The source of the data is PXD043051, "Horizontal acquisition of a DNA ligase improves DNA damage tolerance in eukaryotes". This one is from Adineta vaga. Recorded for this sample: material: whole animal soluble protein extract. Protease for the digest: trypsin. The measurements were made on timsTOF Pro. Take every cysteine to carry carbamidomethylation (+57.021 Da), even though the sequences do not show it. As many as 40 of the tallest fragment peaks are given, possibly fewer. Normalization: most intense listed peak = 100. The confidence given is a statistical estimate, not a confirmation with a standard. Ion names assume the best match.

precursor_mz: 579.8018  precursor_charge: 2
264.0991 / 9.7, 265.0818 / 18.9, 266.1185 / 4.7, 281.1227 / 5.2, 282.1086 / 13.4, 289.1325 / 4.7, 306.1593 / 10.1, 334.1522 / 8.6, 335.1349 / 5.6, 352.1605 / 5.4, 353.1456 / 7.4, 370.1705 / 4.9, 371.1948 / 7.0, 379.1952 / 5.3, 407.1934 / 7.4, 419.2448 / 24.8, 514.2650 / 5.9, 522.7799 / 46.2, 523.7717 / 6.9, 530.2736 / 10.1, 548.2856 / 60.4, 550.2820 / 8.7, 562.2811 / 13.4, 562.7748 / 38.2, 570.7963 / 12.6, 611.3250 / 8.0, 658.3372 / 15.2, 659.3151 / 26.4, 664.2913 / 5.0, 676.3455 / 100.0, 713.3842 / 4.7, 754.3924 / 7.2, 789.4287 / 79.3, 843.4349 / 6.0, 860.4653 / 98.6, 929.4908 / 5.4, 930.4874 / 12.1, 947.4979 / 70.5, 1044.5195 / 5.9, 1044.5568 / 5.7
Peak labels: 306.1593 [y2] | 419.2448 [y3] | 548.2856 [y4] | 676.3455 [y5] | 789.4287 [y6] | 860.4653 [y7] | 947.4979 [y8] | 1044.5568 [y9] | 522.7799 [y9++] | 370.1705 [b4] | 289.1325 [y2-NH3] | 530.2736 [y4-H2O] | 658.3372 [y5-H2O] | 659.3151 [y5-NH3] | 843.4349 [y7-NH3] | 929.4908 [y8-H2O] | 514.2650 [y9-NH3++] | 281.1227 [b3-H2O] | 282.1086 [b3-NH3] | 352.1605 [b4-H2O] | 353.1456 [b4-NH3] | 570.7963 [p-H2O++] | 371.1948 [LQE internal]
Putative peptide: NPSALQELMR 99%
PTMs: none
Calculated mass: 1157.5863 Da
Precursor mass error: +2.4 ppm
Matched intensity: 79%
Precursor neutral mass: 1157.589 Da
Stretches of unproven order: M9-R10